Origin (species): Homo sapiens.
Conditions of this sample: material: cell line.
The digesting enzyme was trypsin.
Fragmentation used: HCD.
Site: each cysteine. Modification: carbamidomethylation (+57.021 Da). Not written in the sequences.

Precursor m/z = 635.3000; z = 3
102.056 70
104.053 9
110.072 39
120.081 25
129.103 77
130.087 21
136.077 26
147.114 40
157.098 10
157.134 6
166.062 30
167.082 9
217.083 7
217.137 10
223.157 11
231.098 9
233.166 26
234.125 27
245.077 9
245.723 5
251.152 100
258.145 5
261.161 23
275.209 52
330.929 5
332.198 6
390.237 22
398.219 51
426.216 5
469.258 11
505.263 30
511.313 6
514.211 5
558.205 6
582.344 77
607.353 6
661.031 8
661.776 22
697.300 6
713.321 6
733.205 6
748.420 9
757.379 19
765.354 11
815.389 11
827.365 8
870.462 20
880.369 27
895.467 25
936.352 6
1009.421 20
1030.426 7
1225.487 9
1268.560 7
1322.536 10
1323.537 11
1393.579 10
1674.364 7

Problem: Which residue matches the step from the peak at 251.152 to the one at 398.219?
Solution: A gap of 147.067 fits phenylalanine (F), residue mass 147.068.

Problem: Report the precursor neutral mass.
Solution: 1902.878 Da, i.e. (m/z − 1.00728) × 3.

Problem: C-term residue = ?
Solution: That is lysine (K).

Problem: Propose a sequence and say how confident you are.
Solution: LHFLAPSEEDEMN(+0.98)DKK
Assignment confidence: high, 99%

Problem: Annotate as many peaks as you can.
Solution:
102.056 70 imm E
104.053 9 imm M
110.072 39 imm H
120.081 25 imm F
129.103 77 y1-H2O
130.087 21 y1-NH3
136.077 26 ?
147.114 40 y1
157.098 10 ?
157.134 6 ?
166.062 30 ?
167.082 9 ?
217.083 7 SE internal
217.137 10 ?
223.157 11 a2
231.098 9 ?
233.166 26 FL-CO internal
234.125 27 ?
245.077 9 ED internal
245.723 5 ?
251.152 100 b2
258.145 5 ?
261.161 23 FL internal
275.209 52 y2
330.929 5 ?
332.198 6 FLA internal
390.237 22 y3
398.219 51 b3
426.216 5 ?
469.258 11 HFLA internal
505.263 30 y4
511.313 6 ?
514.211 5 ?
558.205 6 PSEED internal
582.344 77 b5
607.353 6 ?
661.031 8 ?
661.776 22 y11²⁺
697.300 6 y12²⁺
713.321 6 ?
733.205 6 ?
748.420 9 b7-H2O
757.379 19 ?
765.354 11 y6
815.389 11 ?
827.365 8 y14²⁺
870.462 20 ?
880.369 27 y7
895.467 25 b8
936.352 6 ?
1009.421 20 y8
1030.426 7 ?
1225.487 9 y10
1268.560 7 b11
1322.536 10 y11
1323.537 11 y11 isotope
1393.579 10 y12
1674.364 7 ?